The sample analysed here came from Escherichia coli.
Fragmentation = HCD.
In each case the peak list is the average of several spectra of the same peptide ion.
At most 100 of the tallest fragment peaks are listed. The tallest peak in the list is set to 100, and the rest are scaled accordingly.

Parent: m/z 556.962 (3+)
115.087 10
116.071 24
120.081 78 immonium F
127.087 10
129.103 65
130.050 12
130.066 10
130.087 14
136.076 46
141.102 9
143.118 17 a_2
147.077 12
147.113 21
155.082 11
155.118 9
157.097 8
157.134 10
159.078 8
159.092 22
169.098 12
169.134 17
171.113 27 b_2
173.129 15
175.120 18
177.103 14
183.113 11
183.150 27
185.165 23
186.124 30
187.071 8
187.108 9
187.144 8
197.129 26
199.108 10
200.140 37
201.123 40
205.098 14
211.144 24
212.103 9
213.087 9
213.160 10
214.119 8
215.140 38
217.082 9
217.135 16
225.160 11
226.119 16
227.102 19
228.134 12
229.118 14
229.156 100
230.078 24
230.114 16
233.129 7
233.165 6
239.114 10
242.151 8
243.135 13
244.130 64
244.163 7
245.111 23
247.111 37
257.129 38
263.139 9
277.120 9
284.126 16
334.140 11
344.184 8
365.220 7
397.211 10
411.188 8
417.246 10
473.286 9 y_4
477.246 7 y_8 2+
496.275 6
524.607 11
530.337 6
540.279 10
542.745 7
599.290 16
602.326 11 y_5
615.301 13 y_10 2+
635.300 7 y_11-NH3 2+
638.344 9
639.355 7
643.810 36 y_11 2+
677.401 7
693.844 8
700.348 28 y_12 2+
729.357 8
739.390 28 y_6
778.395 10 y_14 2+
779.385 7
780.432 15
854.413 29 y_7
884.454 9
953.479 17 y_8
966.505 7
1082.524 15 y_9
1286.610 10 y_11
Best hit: LGVLGFEVDHERNLA
Reliability: firm, 99%
PTMs: none | Calculated monoisotopic mass: 1667.8631 Da | Intensity explained: 20% | Order not shown by the fragments: R12-A15